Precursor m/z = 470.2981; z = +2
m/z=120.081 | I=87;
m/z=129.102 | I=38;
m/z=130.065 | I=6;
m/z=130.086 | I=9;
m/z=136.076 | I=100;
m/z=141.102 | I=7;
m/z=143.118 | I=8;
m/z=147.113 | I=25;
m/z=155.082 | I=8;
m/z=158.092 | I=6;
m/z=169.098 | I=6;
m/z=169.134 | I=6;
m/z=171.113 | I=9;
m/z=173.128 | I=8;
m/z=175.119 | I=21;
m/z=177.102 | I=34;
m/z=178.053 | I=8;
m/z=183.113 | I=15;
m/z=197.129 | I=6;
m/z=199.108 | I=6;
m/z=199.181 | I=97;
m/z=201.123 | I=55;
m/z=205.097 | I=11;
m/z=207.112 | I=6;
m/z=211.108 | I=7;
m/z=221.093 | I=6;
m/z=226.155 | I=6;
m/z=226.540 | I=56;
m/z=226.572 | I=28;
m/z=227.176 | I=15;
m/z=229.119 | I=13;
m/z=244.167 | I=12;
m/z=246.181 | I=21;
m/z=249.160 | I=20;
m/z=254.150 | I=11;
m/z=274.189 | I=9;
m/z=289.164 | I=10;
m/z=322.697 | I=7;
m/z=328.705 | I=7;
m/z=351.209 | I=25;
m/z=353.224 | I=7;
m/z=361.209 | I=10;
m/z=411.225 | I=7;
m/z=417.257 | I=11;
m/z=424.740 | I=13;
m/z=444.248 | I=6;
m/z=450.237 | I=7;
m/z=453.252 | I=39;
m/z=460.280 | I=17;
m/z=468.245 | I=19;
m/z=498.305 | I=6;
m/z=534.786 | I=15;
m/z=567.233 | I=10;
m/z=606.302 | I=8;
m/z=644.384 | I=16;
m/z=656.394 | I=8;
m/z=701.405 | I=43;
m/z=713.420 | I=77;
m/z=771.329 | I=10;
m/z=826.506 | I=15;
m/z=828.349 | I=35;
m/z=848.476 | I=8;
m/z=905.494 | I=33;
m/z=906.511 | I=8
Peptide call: IIGPVVDVK, 99%
Molecular formula: C44H78N10O12; Theoretical neutral mass: 938.5801 Da; Matched intensity: 28%; Protein's organism: Fervidobacterium changbaicum
Fragment matches:
y1-H2O: 129.102
y1-NH3: 130.086
y1: 147.113
a2: 199.181
b2: 227.176
y2: 246.181
GPV internal: 254.150
y6++: 328.705
y3: 361.209
PVVD internal: 411.225
y4: 460.280
y6: 656.394
y7: 713.420
y8: 826.506
Another precursor seems to contribute: EVLYGFGGGIKGGR (3+, m/z 470.59): y1 175.119, b2 229.119, y3 289.164, y4 417.257, y7 644.384, y8 701.405, y9 848.476, y10 905.494

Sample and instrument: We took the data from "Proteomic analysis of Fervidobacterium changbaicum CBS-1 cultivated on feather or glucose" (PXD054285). The origin of the sample is Fervidobacterium changbaicum. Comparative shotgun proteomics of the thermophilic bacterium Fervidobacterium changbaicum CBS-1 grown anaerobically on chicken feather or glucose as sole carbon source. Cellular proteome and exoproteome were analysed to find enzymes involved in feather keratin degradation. Conditions of this sample: strain: CBS-1; genome: CP026721. Digestion of the proteins employed trypsin. The mass spectrometer used for acquisition was Orbitrap Exploris 480.